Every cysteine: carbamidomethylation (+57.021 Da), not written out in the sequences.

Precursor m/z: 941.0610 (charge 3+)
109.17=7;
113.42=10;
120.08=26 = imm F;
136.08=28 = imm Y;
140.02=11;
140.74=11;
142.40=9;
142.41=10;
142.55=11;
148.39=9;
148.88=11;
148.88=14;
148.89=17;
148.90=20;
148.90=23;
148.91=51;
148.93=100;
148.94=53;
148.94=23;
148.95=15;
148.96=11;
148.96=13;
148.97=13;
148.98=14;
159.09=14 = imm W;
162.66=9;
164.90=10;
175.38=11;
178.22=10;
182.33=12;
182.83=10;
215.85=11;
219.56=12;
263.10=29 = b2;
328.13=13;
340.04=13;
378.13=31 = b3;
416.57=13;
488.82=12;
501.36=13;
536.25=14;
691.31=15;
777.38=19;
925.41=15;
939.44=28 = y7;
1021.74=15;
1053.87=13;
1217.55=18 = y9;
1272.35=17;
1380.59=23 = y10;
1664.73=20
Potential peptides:
#1 FDDFYGYYSPWYYDYPHYGFR [0.90]
Error: +0.5 ppm
Intensity explained: 21%
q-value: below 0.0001
Measured neutral mass: 2820.161 Da

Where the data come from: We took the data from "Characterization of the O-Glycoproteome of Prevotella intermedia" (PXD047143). The sample comes from Prevotella intermedia ATCC 25611 = DSM 20706. Conditions of this sample: strain: ATCC 25611. Enzymatic digestion was performed using trypsin. MS used: Orbitrap Fusion Lumos.